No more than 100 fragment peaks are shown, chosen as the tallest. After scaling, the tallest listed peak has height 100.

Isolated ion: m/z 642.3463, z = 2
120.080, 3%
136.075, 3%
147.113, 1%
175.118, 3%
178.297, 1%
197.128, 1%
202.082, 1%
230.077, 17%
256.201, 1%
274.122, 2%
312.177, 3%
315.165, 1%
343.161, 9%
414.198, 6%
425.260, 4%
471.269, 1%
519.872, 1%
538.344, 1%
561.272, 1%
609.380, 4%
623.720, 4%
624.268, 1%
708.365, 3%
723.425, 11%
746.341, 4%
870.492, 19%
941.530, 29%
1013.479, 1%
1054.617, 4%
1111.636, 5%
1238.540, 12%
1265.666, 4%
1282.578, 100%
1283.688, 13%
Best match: [Carbamidomethyl]-DGLAFNALIHR
Confidence in the match: 75%
Also possible: D[Carbamidomethyl]GLAFNALIHR [15%]
Same sequence; the site is what is uncertain.
What each peak is for the first candidate:
mz,ion
120.08,F immonium
175.12,y1
202.08,a2
230.08,b2
312.18,y2
315.17,a3
343.16,b3
414.20,b4
425.26,y3
471.27,y8^2+
538.34,y4
609.38,y5
723.43,y6
746.34,b7
870.49,y7
941.53,y8
1054.62,y9
1111.64,y10
1283.69,prec

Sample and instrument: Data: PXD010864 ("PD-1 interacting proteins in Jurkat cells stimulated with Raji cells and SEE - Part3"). Organism: Homo sapiens. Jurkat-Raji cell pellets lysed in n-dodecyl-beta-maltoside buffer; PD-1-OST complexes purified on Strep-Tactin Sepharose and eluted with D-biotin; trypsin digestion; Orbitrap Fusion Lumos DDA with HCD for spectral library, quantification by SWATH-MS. Conditions of this sample: strain: Jurkat T cells with Raji B cells; material: cell lysate; extract: Strep-Tactin affinity purification of PD-1 complexes. Proteolysis was carried out with trypsin. Instrument of acquisition: Orbitrap Fusion Lumos. The software merged each recognised isotope cluster into one peak at charge 1.